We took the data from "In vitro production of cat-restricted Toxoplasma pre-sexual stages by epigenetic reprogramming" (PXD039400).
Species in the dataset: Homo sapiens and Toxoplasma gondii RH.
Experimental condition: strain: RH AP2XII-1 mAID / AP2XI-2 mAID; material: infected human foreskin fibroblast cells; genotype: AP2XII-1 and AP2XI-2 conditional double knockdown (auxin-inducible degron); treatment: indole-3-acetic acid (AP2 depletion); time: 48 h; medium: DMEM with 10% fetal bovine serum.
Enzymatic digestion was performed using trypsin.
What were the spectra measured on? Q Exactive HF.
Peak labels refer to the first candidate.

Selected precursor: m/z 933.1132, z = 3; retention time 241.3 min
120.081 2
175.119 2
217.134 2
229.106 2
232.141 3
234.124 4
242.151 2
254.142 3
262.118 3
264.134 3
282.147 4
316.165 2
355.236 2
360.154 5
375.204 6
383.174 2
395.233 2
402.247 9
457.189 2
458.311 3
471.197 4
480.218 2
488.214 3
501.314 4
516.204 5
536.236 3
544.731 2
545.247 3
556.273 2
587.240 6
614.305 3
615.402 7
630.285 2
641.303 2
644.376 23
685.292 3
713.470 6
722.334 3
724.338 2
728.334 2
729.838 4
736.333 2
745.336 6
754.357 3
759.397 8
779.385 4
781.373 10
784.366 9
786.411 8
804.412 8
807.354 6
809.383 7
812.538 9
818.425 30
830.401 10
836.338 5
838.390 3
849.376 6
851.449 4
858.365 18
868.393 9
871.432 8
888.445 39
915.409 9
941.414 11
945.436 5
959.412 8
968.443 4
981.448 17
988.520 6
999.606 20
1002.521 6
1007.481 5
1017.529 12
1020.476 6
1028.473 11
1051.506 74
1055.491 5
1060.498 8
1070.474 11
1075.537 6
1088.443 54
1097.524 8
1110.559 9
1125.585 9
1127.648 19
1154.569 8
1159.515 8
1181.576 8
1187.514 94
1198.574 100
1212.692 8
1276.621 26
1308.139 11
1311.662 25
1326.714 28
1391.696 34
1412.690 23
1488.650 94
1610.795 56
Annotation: y1 +R at 175.119; y2 +G at 232.141; y4 +LL at 458.311; y6 +GE at 644.376; y7 +D at 759.397; y8 +E at 888.445; y9 +Y at 1051.506; y10 +F at 1198.574; y11 +I at 1311.662; y12 +T at 1412.690; y14 +PT at 1610.795; b4 at 516.204; b5 +A at 587.240; b8 +N[+0.9840]GV at 858.365; b9 +T at 959.412; b10 +E at 1088.443; b10++ at 544.731; b11 +V at 1187.514; y8-NH3 at 871.432; y20-NH3++ at 1097.524; b9-H2O++ at 471.197; a11 at 1159.515; immonium F at 120.081
Top hit: C[+57.0215]FAHAN[+0.9840]GVTEVPTTIFYEDGELLGR 95%
Mods: carbamidomethylation on C1 and deamidation on N6
Calculated mass: 2796.3065 Da
Mass error: +4.0 ppm
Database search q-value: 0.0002
Protein: Glutaredoxin domain-containing protein (BN1205_035940, B9PNS0)
Position in protein: 65-89
Taxon: Toxoplasma gondii
Observed mass: 2796.318 Da
Residues the ladder does not order: C1-H4, N6-V8, P12-T13, G20-E21